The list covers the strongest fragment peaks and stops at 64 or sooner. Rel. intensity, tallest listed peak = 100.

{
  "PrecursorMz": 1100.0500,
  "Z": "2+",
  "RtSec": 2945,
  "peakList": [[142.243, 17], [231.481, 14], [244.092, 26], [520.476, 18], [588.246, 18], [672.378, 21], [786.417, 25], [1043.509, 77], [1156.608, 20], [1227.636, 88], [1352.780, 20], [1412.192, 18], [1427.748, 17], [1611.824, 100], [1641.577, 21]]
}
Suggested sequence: no confident match
Measured neutral mass: 2198.085 Da

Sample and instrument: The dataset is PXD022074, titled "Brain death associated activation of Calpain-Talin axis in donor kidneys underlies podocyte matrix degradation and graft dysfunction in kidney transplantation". The sample derives from Homo sapiens. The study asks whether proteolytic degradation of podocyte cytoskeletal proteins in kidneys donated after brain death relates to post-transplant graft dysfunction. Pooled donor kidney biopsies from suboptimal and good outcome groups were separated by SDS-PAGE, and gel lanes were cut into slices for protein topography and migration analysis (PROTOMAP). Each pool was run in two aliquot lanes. Sample conditions: run type: fraction series; material: kidney cortex biopsy, pooled; fraction: gel slice 16. Proteolysis was carried out with trypsin. MS used: Q Exactive HF.